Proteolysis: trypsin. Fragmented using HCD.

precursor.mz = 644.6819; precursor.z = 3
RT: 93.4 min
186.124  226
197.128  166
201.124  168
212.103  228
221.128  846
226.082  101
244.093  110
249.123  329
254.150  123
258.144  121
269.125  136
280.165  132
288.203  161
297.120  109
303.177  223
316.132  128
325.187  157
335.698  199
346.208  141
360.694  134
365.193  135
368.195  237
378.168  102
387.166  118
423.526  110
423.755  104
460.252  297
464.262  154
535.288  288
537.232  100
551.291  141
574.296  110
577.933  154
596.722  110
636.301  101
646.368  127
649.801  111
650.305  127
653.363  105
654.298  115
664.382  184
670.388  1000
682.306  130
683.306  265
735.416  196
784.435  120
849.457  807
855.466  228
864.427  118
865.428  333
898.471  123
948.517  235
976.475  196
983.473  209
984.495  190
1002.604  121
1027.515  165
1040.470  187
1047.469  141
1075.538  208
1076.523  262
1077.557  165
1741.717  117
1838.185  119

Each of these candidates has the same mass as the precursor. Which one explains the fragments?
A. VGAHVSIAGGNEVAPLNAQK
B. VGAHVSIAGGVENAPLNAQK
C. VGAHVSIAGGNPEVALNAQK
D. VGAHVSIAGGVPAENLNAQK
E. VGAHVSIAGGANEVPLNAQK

B

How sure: 99%
Ion assignments:
258.144  y2-NH3
325.187  internal PLN
335.698  y6++
346.208  y3
365.193  b4
460.252  y4
464.262  b5
551.291  b6
646.368  b7-H2O
653.363  y6-NH3
664.382  b7
670.388  y6
735.416  b8
784.435  y16++
849.457  b10
855.466  y8
948.517  b11
1077.557  b12